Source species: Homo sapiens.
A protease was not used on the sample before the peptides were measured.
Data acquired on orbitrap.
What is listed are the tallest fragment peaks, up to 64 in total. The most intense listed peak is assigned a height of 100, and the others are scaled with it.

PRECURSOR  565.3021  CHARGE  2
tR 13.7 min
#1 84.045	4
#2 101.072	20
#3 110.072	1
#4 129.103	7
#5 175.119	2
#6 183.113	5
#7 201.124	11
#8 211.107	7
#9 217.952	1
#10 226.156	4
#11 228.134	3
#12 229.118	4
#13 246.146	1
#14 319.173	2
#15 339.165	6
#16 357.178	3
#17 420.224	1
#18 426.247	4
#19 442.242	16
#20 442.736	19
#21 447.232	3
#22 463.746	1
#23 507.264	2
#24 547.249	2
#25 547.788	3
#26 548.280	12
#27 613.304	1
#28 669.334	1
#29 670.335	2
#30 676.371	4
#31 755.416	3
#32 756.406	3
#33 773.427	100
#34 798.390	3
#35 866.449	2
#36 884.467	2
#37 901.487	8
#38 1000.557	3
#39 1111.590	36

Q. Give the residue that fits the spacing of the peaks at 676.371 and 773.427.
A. Delta = 97.056; match: proline (P) (residue mass 97.053).

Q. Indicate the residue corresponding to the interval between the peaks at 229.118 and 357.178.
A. A difference of 128.060 is observed; it matches glutamine (Q), residue mass 128.059.

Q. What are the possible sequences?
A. EVQPKTQGSR (99%)

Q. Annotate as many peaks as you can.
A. {"immonium E-H2O": 84.045, "immonium Q": 101.072, "y1": 175.119, "a2": 201.124, "b2-H2O": 211.107, "internal PK": 226.156, "internal VQ": 228.134, "b2": 229.118, "y3": 319.173, "b3-H2O": 339.165, "b3": 357.178, "y8-H2O^2": 442.242, "y8-NH3^2": 442.736, "y4": 447.232, "y5": 548.280, "y6": 676.371, "y7-H2O": 755.416, "y7-NH3": 756.406, "y7": 773.427, "y8-NH3": 884.467, "y8": 901.487, "y9": 1000.557}

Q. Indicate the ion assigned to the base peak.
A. Identity of m/z 773.427: y7 - the last 7 residues (PKTQGSR), charge 1+.